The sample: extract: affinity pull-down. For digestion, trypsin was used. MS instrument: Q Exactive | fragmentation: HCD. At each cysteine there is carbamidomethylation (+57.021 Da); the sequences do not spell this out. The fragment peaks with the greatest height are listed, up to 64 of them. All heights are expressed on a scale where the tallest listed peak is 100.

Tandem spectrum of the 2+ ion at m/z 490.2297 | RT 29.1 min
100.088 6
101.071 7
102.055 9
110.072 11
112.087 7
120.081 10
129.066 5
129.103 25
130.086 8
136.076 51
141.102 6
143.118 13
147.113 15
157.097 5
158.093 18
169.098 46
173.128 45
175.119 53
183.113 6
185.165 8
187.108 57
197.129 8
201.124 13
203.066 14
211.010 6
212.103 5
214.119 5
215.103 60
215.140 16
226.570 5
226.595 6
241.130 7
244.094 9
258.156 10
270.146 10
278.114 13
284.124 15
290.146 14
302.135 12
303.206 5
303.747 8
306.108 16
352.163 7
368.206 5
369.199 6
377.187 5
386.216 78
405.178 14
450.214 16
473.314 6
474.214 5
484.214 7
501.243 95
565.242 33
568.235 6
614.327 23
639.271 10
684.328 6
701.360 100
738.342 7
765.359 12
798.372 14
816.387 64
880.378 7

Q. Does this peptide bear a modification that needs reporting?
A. Yes, as follows: oxidation on M7.

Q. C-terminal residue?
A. R, arginine.

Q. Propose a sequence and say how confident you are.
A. VDSIDQM(+15.99)R (confidence 0.99)

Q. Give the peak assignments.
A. [(175.12, "y1"), (450.21, "y3"), (565.24, "y4"), (765.36, "y6"), (880.38, "y7"), (215.10, "b2"), (302.14, "b3"), (158.09, "y1-17"), (258.16, "y2-64"), (386.22, "y3-64"), (501.24, "y4-64"), (614.33, "y5-64"), (701.36, "y6-64"), (816.39, "y7-64"), (284.12, "b3-18"), (187.11, "a2"), (101.07, "Imm-Q"), (112.09, "Imm-R-17")]

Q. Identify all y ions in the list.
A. y1, y3, y4, y6 and y7.

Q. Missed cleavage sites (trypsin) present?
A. No site was missed.

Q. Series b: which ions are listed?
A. b2 and b3.